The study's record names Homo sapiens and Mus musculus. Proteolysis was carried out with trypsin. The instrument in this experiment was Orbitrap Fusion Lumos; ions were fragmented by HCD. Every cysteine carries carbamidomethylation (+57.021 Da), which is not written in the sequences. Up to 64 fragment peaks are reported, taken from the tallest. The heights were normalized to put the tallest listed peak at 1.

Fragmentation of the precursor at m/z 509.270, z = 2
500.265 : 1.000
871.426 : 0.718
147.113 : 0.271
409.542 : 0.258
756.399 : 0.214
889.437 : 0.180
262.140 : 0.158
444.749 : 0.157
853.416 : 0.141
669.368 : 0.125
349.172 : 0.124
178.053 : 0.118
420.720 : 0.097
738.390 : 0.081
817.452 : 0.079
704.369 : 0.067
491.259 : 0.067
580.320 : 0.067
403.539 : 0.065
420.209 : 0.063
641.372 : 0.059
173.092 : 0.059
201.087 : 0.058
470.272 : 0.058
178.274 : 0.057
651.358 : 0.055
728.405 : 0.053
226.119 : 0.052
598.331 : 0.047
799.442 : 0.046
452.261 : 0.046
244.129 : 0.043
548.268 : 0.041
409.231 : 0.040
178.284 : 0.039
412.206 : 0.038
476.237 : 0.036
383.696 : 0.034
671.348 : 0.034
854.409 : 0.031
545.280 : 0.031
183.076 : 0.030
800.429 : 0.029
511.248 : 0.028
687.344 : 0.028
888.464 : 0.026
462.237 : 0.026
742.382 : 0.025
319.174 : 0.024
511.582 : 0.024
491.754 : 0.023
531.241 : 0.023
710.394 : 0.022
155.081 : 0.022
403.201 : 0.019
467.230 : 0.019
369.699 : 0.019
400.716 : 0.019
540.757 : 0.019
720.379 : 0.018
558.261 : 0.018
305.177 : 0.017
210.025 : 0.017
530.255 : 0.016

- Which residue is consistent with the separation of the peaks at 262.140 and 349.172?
  The step is 87.032; serine (S) has residue mass 87.032 and matches it.

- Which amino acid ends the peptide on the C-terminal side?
  Lysine (K).

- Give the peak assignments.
  y_1 147.113, y_2 262.140, y_3 349.172, y_4 420.209, y_5 548.268, y_6 704.369, y_7 817.452, y_7++ 409.231, y_8++ 444.749, b_2 201.087, b_4 470.272, b_5 598.331, b_6 669.368, b_7 756.399, b_8 871.426, y_2-H2O 244.129, y_5-H2O 530.255, y_5-NH3 531.241, y_6-NH3 687.344, y_7-H2O 799.442, y_7-NH3 800.429, y_7-NH3++ 400.716, b_2-H2O 183.076, b_4-H2O 452.261, b_5-H2O 580.320, b_6-H2O 651.358, b_7-H2O 738.390, b_7-H2O++ 369.699, b_8-H2O 853.416, a_2 173.092, a_6 641.372, a_7 728.405, precursor-H2O++ 500.265

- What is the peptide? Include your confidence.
  EALRQASDK
Match probability: 0.99

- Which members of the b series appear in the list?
  b2, b4, b5, b6, b7 and b8.

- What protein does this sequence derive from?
  Afadin (AFDN, P55196, Homo sapiens), residues 175 to 183; it is shared, with other genes numbering 1.

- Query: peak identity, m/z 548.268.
  Ion: y_5. m/z: 548.268. Corresponds to the last 5 residues (QASDK), charge 1+.

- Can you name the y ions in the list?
  y1, y2, y3, y4, y5, y6, y7 and y8.